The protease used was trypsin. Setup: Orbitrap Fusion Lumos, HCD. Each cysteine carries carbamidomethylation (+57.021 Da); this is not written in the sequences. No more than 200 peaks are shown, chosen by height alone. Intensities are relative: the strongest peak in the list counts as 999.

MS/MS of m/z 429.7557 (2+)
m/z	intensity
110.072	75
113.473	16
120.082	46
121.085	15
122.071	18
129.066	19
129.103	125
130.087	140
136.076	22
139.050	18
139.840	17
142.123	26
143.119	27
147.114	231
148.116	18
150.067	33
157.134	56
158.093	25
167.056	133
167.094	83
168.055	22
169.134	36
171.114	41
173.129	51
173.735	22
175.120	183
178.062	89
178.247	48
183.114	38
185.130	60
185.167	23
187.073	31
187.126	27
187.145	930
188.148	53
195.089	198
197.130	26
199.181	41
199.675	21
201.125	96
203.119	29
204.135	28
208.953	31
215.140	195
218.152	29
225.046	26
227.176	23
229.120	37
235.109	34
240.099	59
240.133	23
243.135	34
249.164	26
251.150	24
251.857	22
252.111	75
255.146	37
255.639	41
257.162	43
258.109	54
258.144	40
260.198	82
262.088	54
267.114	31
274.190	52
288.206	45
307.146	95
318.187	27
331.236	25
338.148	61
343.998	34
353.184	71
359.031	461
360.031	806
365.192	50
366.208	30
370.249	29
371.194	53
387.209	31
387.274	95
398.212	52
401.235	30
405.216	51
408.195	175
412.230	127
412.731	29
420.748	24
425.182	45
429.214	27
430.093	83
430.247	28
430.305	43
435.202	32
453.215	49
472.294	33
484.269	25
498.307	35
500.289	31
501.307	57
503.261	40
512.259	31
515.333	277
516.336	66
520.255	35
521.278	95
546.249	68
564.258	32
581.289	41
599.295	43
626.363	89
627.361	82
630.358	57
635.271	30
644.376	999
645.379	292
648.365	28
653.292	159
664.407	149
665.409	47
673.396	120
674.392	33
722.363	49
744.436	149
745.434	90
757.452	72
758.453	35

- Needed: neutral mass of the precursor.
  Neutral mass: 857.497 Da; formula: (m/z − 1.00728) × 2.

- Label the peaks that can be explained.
  y1-NH3 (158.093); y1 (175.120); a2 (187.145); a2 isotope (188.148); b2-H2O (197.130); b2 (215.140); y2-NH3 (257.162); y2 (274.190); internal LEQ-H2O (353.184); y3-NH3 (370.249); internal LEQ (371.194); y3 (387.274); p-H2O^2+ (420.748); y4-NH3 (498.307); y4 (515.333); y4 isotope (516.336); y5-H2O (626.363); y5 (644.376); y5 isotope (645.379)

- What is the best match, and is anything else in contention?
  {"TLEQLVR": "almost certain, 99%"}

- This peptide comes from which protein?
  Trimeric intracellular cation channel type 1B.1 (tric-1B.1, Q9NA75), residues 171 to 177.

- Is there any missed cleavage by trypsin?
  None.

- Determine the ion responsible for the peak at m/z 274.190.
  The identity of the m/z 274.190 peak is y2: the last 2 residues (VR), charge 1+.